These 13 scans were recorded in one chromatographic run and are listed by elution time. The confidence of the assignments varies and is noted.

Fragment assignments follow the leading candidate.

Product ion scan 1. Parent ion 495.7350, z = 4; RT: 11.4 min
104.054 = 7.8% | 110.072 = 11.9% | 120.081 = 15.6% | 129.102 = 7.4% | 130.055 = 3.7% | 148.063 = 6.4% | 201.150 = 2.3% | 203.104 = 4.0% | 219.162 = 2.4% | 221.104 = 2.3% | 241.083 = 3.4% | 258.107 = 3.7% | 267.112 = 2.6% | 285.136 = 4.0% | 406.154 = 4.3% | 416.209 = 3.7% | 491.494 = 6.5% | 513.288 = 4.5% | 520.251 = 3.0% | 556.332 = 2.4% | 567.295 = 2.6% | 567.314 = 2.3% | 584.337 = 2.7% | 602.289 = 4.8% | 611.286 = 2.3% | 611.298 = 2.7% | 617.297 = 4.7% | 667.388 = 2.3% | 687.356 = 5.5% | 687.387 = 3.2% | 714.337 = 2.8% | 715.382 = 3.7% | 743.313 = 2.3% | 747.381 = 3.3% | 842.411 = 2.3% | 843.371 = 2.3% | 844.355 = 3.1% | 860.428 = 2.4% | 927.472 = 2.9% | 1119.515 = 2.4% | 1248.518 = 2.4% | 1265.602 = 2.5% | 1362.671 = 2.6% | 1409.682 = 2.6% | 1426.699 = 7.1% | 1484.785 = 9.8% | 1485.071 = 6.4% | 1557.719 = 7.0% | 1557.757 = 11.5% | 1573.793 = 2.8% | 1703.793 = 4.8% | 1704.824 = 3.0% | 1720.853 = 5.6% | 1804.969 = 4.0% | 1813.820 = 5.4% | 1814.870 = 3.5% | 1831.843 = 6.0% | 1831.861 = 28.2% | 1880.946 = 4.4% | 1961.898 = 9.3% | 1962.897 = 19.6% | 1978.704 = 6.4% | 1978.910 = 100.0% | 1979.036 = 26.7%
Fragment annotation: 148.063 y_1+ +E, 1720.853 y_13+, 416.209 b_3+ +MQR, 602.289 b_4+ +W, 715.382 b_5+ +I, 1557.719 b_12+, 1704.824 b_13+ +F, 258.107 y_2-H2O+, 406.154 y_3-NH3+, 743.313 y_6-NH3+, 843.371 y_7-H2O+, 844.355 y_7-NH3+, 1248.518 y_10-NH3+, 1703.793 y_13-NH3+, 1831.843 y_14-NH3+, 1814.870 b_14-H2O+, 687.387 a_5+, 584.337 internal QRWI, 104.054 immonium M, 110.072 immonium H, 120.081 immonium F
Rank 1: MQRWIM(ox)EKTAEHFQE [90%]
Formula: C86H130N24O26S2
From protein: 45 kDa calcium-binding protein (SDF4, Q9BRK5)
Order not shown by the fragments: M1-Q2, M6-H12

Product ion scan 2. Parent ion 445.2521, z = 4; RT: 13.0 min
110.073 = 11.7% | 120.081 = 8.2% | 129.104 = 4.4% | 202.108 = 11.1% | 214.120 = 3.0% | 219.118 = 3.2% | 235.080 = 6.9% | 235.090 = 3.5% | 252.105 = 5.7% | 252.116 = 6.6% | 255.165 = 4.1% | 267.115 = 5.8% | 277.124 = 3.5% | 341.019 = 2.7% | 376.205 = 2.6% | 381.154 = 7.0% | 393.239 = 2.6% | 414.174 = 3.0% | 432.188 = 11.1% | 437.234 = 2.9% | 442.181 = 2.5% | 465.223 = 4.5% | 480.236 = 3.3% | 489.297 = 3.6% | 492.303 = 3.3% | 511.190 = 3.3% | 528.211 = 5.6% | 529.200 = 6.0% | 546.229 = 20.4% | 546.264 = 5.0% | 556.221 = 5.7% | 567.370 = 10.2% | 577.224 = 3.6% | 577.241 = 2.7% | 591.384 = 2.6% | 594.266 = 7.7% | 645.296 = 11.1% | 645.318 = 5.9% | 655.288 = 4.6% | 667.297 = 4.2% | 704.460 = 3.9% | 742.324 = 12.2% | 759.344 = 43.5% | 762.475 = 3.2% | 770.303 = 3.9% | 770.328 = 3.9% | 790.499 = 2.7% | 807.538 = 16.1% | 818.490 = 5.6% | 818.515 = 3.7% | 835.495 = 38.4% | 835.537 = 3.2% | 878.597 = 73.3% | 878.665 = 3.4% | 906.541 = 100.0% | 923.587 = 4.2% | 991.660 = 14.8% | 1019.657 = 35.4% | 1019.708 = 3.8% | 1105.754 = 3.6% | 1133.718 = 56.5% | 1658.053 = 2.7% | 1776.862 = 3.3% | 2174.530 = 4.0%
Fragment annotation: 432.188 y_3+ +HEF, 546.229 y_4+ +N, 645.296 y_5+ +V, 759.344 y_6+ +N, 255.165 b_4++, 835.537 b_7+ +VIN, 1019.657 b_9+ +AI, 414.174 y_3-H2O+, 528.211 y_4-H2O+, 529.200 y_4-NH3+, 742.324 y_6-NH3+, 492.303 b_4-NH3+, 591.384 b_5-NH3+, 704.460 b_6-NH3+, 818.490 b_7-NH3+, 381.154 internal NHE, 465.223 internal NVNH, 110.073 immonium H, 120.081 immonium F
Rank 1: VPRRVINAINVNHEF [90%]
Formula: C79H128N26O21
From protein: Beta-1,4-mannosyl-glycoprotein 4-beta-N-acetylglucosaminyltransferase (MGAT3, Q09327)
Order not shown by the fragments: V1-R4, V5-N7, A8-I9, H13-F15

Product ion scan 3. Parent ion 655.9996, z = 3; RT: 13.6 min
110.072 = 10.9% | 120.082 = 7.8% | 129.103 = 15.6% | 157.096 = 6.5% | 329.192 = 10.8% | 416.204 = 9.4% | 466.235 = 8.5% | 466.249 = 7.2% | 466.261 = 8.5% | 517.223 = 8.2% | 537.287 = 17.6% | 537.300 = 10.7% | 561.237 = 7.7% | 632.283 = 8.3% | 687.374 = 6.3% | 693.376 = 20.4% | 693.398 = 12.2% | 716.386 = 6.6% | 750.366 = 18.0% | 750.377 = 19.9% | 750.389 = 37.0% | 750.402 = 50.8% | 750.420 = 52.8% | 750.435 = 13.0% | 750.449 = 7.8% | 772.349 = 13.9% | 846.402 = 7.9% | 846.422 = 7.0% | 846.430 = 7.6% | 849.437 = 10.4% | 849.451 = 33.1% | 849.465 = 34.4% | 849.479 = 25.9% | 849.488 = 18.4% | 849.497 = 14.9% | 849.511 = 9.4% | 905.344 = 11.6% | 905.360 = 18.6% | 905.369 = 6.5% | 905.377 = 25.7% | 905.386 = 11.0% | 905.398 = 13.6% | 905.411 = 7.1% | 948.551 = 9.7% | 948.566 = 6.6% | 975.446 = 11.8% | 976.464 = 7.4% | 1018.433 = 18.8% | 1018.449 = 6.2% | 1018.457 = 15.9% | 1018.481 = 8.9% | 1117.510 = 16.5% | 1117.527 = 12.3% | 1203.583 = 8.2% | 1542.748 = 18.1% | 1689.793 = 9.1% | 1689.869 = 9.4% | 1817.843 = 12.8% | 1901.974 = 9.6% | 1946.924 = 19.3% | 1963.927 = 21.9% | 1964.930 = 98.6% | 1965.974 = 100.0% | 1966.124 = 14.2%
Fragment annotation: 329.192 y_3+ +GRP, 466.249 y_4+ +H, 537.287 y_5+ +A, 693.376 y_7+ +GV, 750.402 y_8+ +G, 849.465 y_9+ +V, 948.551 y_10+ +V, 561.237 b_6+, 632.283 b_7+ +A, 905.369 b_10+ +SAD, 1018.449 b_11+ +I, 1117.527 b_12+ +V, 466.261 y_10-NH3++, 157.096 a_2+, 1965.974 prec+, 110.072 immonium H
Rank 1: SPTGAM(ox)ASADIVVGGVAHGRP [99%]
Formula: C82H136N26O28S
From protein: DBH-like monooxygenase protein 1 (MOXD1, Q6UVY6)
Order not shown by the fragments: S1-M6, S8-D10, G15-V16, G19-P21

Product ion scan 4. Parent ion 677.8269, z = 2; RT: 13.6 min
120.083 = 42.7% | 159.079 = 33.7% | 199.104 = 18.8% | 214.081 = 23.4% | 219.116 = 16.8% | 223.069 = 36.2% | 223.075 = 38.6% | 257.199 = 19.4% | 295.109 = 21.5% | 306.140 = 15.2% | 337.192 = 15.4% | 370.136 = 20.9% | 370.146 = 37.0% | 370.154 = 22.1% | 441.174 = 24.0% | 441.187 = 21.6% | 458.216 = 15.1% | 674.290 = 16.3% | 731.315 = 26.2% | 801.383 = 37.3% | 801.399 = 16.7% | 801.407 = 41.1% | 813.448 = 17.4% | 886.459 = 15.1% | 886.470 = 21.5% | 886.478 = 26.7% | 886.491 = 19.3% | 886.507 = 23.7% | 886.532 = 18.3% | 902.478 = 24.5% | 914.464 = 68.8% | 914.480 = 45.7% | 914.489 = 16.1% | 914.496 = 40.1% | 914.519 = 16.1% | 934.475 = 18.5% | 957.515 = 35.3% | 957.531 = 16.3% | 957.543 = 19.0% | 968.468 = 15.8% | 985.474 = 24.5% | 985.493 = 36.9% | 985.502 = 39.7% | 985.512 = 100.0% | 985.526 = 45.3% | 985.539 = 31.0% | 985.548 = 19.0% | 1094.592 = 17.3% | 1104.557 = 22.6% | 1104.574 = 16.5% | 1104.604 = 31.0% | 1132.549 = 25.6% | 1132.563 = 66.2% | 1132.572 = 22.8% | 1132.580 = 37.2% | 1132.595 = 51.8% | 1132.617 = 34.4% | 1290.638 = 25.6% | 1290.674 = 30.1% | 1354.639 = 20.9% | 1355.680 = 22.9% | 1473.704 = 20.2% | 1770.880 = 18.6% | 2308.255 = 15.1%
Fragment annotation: 223.075 y_2+ +M(ox)G, 370.146 y_3+ +F, 441.174 y_4+ +A, 801.383 b_8+, 914.464 b_9+ +I, 985.502 b_10+ +A, 1132.572 b_11+ +F, 934.475 y_9-CH4SO+, 968.468 b_10-NH3+, 886.470 a_9+, 957.515 a_10+, 1104.574 a_11+, 1354.639 prec+, 120.083 immonium F
Rank 1: GDLASRSNIAFM(ox)G [90%]
Formula: C56H91N17O20S
From protein: Calcium-transporting ATPase type 2C member 1 (ATP2C1, P98194)
Order not shown by the fragments: G1-N8, M12-G13

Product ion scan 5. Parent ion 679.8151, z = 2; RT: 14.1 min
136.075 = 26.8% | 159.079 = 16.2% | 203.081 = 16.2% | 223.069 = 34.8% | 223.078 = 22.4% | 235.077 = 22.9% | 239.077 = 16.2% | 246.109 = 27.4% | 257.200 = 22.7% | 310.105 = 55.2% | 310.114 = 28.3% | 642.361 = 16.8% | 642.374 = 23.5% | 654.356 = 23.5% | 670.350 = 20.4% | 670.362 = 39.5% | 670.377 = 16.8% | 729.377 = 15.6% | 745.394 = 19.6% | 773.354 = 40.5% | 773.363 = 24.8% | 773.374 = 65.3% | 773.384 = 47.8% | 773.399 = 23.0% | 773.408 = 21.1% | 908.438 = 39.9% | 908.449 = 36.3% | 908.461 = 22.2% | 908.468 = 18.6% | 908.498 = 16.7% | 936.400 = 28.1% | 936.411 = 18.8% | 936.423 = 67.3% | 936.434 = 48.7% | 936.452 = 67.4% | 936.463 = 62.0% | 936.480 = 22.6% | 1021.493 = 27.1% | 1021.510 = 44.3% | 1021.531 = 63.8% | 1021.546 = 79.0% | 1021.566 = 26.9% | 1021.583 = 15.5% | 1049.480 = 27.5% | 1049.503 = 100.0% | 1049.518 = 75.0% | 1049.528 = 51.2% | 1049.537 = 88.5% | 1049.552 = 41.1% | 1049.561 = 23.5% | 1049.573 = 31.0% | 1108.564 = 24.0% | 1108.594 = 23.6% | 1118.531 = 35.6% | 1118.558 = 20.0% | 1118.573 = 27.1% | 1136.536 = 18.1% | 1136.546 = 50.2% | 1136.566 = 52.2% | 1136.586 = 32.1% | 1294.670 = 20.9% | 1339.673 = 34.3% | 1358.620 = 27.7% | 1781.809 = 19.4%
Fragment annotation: 223.078 y_2+ +M(ox)G, 310.105 y_3+ +S, 670.362 b_8+, 773.374 b_9+ +C, 936.434 b_10+ +Y, 1049.518 b_11+ +L, 1136.546 b_12+ +S, 246.109 y_3-CH4SO+, 1118.531 b_12-H2O+, 908.438 a_10+, 1358.620 prec+, 136.075 immonium Y
Rank 1: RGGSVGGVCYLSM(ox)G [90%]
Formula: C55H91N17O19S2
From protein: Integral membrane protein 2C (ITM2C, Q9NQX7)
Order not shown by the fragments: R1-V8, M13-G14

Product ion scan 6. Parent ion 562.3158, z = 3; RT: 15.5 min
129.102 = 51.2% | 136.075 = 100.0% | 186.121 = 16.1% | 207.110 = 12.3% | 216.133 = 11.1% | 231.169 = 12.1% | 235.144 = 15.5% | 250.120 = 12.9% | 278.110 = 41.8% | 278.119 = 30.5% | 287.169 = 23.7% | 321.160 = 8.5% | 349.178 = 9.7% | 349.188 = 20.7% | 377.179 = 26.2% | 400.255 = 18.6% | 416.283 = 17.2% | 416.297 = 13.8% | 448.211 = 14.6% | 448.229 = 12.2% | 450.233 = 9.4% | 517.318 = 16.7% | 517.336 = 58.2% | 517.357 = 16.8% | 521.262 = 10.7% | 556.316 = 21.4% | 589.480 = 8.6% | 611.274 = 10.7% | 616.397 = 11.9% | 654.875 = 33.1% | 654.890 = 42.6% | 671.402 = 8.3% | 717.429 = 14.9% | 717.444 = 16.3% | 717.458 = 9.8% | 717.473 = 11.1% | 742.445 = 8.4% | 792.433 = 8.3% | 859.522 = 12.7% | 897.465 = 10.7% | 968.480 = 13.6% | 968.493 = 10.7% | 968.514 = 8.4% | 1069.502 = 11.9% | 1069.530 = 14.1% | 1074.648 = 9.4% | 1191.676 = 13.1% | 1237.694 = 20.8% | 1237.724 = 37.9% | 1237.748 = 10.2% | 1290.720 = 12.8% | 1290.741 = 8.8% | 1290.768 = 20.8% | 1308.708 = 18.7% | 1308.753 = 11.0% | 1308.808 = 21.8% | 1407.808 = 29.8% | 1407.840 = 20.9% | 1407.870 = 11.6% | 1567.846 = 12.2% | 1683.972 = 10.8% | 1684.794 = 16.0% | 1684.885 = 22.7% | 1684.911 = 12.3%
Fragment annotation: 231.169 y_2+ +LV, 416.283 y_4+ +GK, 517.336 y_5+ +T, 616.397 y_6+ +V, 717.444 y_7+ +T, 859.522 y_9+ +AA, 1074.648 y_11+ +SK, 1237.724 y_12+ +Y, 1308.753 y_13+ +A, 654.875 y_13++, 1407.808 y_14+ +V, 278.110 b_3+ +GGY, 377.179 b_4+ +V, 448.211 b_5+ +A, 611.274 b_6+ +Y, 968.480 b_10+, 1069.530 b_11+ +T, 1567.846 b_16+, 1290.741 y_13-H2O+, 250.120 a_3+, 556.316 prec-H2O+++, 1684.911 prec+, 186.121 internal GK, 216.133 internal SK, 287.169 internal SKA, 400.255 internal TGKL, 450.233 internal AYSK, 136.075 immonium Y
Rank 1: GGYVAYSKAATVTGKLV [99%]
Formula: C77H125N19O23
From protein: Transferrin receptor protein 1 (TFRC, P02786)
Order not shown by the fragments: G1-Y3, S7-K8, G14-K15

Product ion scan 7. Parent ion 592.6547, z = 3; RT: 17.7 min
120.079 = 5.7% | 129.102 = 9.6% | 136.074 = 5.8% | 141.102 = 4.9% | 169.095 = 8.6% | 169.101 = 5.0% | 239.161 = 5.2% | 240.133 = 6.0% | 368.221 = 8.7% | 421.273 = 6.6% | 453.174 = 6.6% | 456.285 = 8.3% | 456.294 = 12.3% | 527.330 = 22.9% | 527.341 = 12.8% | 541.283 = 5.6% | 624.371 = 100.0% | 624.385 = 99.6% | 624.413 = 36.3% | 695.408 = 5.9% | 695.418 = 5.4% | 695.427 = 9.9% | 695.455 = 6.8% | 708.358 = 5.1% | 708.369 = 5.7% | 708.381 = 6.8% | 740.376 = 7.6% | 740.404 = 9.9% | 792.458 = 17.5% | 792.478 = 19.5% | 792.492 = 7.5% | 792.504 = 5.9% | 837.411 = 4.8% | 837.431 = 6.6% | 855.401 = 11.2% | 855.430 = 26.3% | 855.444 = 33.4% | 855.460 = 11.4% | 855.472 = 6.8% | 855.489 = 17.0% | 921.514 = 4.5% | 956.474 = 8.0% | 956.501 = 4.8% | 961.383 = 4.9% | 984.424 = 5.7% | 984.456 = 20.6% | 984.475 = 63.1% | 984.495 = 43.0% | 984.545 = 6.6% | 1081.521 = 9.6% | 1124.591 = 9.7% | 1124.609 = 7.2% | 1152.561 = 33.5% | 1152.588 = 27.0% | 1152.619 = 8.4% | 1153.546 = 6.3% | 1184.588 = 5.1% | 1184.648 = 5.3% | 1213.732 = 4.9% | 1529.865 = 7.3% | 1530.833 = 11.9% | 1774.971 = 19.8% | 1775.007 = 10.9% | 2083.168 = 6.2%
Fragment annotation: 456.294 y_4+, 527.330 y_5+ +A, 624.385 y_6+ +P, 695.418 y_7+ +A, 792.478 y_8+ +P, 921.514 y_9+ +E, 740.404 b_6+, 855.430 b_7+ +D, 984.475 b_8+ +E, 1081.521 b_9+ +P, 1152.561 b_10+ +A, 837.431 b_7-H2O+, 240.133 internal APA, 708.369 internal PRLPED, 120.079 immonium F
Rank 1: FPRLPEDEPAPAAPLR [90%]
Formula: C81H126N22O23
From protein: Glutathione hydrolase 7 (GGT7, Q9UJ14)
Order not shown by the fragments: F1-E6, A13-R16

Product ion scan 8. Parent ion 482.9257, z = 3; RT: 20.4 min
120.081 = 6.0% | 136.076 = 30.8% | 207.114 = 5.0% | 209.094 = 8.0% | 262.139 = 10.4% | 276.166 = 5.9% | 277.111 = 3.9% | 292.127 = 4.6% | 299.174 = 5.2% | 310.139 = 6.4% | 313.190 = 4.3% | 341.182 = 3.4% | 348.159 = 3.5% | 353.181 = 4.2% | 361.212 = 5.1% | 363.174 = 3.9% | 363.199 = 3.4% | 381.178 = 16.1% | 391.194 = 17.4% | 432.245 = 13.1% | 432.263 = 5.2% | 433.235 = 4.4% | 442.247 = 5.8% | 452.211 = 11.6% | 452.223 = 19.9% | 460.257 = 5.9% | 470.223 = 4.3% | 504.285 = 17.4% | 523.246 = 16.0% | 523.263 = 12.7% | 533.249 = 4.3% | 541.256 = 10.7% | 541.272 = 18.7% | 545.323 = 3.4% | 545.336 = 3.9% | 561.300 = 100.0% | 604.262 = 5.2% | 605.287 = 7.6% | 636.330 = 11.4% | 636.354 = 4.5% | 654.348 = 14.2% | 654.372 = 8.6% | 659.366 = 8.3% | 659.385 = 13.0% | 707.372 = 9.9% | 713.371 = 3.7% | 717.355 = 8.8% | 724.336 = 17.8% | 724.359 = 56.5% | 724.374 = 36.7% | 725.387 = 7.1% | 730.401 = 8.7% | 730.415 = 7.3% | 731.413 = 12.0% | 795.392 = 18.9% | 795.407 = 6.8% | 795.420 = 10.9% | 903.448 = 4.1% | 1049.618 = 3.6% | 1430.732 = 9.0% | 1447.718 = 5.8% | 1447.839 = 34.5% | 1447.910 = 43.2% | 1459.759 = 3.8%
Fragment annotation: 262.139 y_2+ +DK, 361.212 y_3+ +V, 432.245 y_4+ +A, 545.323 y_5+ +I, 659.366 y_6+ +N, 730.415 y_7+ +A, 348.159 b_3+ +FEA, 604.262 b_6+ +QGA, 717.355 b_7+ +L, 713.371 y_7-NH3+, 120.081 immonium F
Rank 1: FEAQGALANIAVDK [90%]
Formula: C64H103N17O21
From protein: HLA class II histocompatibility antigen, DR alpha chain (HLA-DRA, P01903)
Order not shown by the fragments: F1-A3, Q4-A6, D13-K14

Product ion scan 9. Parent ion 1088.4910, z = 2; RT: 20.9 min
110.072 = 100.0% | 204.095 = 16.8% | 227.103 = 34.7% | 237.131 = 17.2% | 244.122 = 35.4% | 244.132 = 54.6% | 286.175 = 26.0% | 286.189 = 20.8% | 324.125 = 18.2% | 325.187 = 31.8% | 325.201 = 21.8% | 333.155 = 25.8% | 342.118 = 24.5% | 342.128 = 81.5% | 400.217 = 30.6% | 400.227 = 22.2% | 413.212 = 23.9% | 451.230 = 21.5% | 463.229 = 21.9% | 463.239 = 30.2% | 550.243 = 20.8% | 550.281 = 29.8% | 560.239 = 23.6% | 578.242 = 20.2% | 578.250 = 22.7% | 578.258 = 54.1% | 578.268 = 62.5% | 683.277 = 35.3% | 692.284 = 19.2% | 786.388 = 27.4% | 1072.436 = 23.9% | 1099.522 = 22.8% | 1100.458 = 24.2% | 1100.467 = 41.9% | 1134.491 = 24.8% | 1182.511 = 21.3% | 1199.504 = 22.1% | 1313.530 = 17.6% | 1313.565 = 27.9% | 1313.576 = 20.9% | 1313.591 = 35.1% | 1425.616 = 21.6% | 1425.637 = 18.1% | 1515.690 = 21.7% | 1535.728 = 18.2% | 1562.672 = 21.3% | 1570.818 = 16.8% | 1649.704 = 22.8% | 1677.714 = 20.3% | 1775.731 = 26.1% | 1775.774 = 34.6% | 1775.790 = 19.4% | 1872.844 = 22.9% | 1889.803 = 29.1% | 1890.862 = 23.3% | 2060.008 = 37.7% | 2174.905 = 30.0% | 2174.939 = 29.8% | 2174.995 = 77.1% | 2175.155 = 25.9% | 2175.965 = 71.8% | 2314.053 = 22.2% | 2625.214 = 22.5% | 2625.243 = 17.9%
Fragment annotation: 286.175 y_3+ +PIG, 400.217 y_4+ +N, 342.128 b_3+ +DPE, 578.258 b_5+ +VH, 1134.491 b_10+, 1677.714 b_14+, 324.125 b_3-H2O+, 560.239 b_5-H2O+, 1649.704 a_14+, 2175.965 prec+, 110.072 immonium H
Rank 1: DPEVHPQSEDYWGHVNPIG [90%]
Formula: C97H134N26O32
From protein: UDP-glucuronic acid decarboxylase 1 (UXS1, Q8NBZ7)
Order not shown by the fragments: D1-E3, V4-H5, P6-D10, Y11-H14, P17-G19

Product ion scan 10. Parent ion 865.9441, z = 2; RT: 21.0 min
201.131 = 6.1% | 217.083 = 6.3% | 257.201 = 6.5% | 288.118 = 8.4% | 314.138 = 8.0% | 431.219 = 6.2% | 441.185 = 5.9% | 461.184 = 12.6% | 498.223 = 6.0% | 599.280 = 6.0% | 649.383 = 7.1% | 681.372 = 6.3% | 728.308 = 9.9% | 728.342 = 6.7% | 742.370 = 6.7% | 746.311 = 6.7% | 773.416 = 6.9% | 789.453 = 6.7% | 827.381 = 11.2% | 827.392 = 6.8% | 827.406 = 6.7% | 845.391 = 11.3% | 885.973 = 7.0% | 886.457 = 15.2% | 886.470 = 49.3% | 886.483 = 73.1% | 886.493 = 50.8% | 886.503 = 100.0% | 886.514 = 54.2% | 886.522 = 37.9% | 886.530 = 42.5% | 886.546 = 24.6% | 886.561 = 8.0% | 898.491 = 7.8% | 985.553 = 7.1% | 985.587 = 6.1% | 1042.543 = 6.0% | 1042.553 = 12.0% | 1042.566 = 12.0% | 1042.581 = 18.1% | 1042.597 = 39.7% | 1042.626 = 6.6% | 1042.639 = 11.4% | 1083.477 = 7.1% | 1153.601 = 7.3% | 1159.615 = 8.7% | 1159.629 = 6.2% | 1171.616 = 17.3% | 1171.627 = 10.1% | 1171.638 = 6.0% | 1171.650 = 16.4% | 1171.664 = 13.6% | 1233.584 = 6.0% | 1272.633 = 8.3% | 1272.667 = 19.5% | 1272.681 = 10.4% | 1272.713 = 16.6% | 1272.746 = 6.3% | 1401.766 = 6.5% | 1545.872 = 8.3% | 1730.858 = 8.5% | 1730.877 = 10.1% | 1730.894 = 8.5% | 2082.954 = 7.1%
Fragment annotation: 789.453 y_7+, 886.503 y_8+ +P, 985.553 y_9+ +V, 1042.597 y_10+ +G, 1171.627 y_11+ +E, 1272.681 y_12+ +T, 746.311 b_7+, 845.391 b_8+ +V, 1153.601 y_11-H2O+, 728.308 b_7-H2O+, 827.381 b_8-H2O+, 1730.877 prec+, 288.118 internal TEG
Rank 1: LDTETEGVPSTAIREI [90%]
Formula: C73H123N19O29
From protein: Cyclin-dependent kinase 2 (CDK2, P24941)
Order not shown by the fragments: L1-E4, S10-I16

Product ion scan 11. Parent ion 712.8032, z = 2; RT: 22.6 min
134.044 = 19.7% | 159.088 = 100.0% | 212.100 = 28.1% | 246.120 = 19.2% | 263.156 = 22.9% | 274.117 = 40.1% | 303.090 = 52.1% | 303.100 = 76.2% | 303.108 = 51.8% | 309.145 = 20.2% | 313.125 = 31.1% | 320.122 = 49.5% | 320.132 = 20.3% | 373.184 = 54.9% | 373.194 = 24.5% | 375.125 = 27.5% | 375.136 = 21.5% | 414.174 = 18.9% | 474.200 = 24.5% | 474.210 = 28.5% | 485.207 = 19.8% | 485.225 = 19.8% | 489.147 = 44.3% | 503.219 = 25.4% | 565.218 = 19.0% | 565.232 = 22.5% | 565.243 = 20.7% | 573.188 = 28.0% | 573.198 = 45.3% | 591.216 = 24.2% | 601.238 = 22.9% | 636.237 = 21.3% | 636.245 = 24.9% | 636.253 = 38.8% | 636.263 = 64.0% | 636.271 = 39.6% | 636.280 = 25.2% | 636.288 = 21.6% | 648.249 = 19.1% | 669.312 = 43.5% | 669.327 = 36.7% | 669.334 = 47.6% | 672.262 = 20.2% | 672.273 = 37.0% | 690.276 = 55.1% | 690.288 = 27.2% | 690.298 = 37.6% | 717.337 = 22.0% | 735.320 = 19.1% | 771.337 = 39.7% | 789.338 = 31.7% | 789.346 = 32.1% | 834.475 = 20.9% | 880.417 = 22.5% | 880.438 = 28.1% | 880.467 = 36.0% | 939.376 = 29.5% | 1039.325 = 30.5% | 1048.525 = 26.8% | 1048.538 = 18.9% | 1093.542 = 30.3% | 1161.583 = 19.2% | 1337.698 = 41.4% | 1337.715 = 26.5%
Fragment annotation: 134.044 y_1+ +D, 320.122 y_2+ +W, 565.232 y_5+ +TGS, 636.263 y_6+ +A, 735.320 y_7+ +V, 690.276 b_7+, 789.346 b_8+ +V, 601.238 b_6-H2O+, 672.262 b_7-H2O+, 771.337 b_8-H2O+
Rank 1: VTDDGMAVATGSWD [90%]
Formula: C59H89N15O24S
Order not shown by the fragments: V1-A7, T10-S12

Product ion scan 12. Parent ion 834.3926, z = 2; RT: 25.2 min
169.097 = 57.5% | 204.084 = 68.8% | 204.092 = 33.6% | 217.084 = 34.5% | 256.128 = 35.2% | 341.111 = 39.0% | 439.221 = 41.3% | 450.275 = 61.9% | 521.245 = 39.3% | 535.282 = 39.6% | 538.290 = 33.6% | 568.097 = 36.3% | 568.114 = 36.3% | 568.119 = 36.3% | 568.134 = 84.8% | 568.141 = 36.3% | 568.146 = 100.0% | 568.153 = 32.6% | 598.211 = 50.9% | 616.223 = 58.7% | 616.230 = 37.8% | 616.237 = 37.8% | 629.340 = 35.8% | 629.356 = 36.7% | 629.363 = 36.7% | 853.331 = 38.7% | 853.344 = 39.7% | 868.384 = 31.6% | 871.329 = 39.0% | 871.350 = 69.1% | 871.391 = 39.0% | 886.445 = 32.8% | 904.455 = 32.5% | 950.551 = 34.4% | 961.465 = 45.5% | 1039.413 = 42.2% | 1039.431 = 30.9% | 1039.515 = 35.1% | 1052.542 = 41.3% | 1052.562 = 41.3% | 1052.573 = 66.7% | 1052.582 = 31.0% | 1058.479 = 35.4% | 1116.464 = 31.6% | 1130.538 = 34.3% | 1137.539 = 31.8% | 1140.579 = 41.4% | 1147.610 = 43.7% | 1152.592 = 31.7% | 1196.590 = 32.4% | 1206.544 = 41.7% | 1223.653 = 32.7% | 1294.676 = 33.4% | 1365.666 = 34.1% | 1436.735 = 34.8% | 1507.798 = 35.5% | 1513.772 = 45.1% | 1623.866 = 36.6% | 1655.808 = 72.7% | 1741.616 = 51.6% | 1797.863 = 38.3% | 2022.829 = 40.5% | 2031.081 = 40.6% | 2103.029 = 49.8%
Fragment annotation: 629.356 y_6+, 1052.562 y_11+, 616.223 b_6+, 871.350 b_9+ +PGT, 1039.431 b_11+ +PA, 341.111 b_4-H2O+, 598.211 b_6-H2O+, 853.331 b_9-H2O+
Rank 1: EGGDEQPGTPAPALSEL [60%]

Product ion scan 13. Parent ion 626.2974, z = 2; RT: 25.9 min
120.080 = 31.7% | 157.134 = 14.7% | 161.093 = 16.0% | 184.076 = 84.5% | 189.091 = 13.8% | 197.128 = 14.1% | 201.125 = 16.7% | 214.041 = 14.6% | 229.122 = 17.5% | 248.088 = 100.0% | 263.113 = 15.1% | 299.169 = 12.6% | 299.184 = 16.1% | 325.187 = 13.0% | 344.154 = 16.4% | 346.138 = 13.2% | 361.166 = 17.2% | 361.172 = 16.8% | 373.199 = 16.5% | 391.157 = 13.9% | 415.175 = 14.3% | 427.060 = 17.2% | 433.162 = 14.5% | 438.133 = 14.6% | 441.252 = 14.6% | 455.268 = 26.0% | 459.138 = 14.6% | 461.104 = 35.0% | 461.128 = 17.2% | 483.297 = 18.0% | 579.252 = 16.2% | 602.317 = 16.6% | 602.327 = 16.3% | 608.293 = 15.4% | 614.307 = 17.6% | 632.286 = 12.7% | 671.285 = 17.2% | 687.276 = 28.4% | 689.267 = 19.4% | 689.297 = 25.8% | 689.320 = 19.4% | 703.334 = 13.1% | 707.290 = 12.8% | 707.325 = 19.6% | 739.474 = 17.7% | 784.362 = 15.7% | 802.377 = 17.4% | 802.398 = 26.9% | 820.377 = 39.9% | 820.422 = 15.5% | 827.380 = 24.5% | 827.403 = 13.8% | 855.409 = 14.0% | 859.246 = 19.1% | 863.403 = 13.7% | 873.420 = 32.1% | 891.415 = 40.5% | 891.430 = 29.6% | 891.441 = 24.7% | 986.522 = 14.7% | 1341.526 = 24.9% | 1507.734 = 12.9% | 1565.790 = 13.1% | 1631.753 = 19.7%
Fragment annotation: 248.088 y_2+ +ND, 361.172 y_3+ +L, 602.317 y_6+ +GIA, 579.252 b_6+, 707.290 b_8+ +AG, 820.377 b_9+ +I, 891.415 b_10+ +A, 415.175 y_4-NH3+, 689.297 b_8-H2O+, 802.377 b_9-H2O+, 873.420 b_10-H2O+, 161.093 a_2+, 299.169 internal ALN, 120.080 immonium F
Rank 1: STFDAGAGIALND [99%]
Formula: C53H82N14O21
From protein: Glyceraldehyde-3-phosphate dehydrogenase (GAPDH, P04406)
Order not shown by the fragments: S1-G6, N12-D13

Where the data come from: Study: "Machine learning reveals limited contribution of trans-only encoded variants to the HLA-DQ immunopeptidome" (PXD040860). The sample material stems from Homo sapiens. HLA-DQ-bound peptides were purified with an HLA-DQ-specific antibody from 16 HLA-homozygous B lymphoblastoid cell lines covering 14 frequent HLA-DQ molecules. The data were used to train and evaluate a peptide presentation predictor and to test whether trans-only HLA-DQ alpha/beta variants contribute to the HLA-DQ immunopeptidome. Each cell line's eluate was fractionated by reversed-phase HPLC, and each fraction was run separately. Recorded for this sample: run type: fraction series; strain: IHW09090; material: HLA-homozygous B lymphoblastoid cells; medium: RPMI with 15% fetal bovine serum and sodium pyruvate; extract: HLA-DQ-bound peptides (SPVL3 antibody affinity eluate); fraction: RP-HPLC fraction 21. Enzyme field: none; sample not digested. These spectra were measured on TripleTOF 5600.